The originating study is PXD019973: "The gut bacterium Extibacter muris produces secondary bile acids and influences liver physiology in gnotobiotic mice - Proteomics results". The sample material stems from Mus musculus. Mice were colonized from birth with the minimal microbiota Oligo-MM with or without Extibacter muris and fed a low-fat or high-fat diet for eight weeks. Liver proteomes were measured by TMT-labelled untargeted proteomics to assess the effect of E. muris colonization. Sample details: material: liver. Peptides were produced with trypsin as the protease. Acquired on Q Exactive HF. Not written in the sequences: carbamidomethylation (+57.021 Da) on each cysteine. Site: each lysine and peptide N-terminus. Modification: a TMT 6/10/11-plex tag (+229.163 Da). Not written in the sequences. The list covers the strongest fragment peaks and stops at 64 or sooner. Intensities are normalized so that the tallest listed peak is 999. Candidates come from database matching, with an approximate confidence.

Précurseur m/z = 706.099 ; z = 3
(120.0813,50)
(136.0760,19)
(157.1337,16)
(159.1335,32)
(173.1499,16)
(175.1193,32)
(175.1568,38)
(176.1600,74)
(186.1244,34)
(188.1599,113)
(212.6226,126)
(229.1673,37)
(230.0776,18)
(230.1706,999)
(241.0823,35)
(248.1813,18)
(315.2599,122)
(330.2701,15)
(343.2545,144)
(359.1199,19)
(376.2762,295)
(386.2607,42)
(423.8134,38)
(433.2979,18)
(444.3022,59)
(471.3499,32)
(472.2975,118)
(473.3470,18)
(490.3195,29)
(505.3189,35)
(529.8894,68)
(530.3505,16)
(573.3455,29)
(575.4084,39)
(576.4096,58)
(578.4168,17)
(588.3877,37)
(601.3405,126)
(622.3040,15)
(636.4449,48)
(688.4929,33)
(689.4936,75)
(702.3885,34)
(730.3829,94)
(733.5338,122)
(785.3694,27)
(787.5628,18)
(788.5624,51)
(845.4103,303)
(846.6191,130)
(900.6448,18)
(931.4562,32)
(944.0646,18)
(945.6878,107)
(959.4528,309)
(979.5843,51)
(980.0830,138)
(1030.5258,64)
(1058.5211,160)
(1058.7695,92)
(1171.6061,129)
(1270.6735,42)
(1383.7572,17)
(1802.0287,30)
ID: LEEEDNVLVLKK, very high
Modified residues: only the fixed ones; Calculated monoisotopic mass: 2115.2760 Da; Bonds covered: 11 of 11; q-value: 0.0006; Observed mass: 2115.275 Da; Peptide ends: one end was not made by the enzyme
Fragment matches:
230.1706  cleaved tag
959.4528  b6
845.4103  b5
376.2762  y1
1058.5211  b7
343.2545  b1
846.6191  y3
1171.6061  b8
601.3405  b3
315.2599  a1
733.5338  y2
472.2975  b2
945.6878  y4
730.3829  b4
1058.7695  y5
529.8894  y5++
1030.5258  a7
444.3022  a2
636.4449  y7++
1270.6735  b9
423.8134  y3++
702.3885  a4
471.3499  int. LK
931.4562  a6
573.3455  a3
359.1199  int. EDN
473.3470  y4++
230.0776  int. DN
1383.7572  b10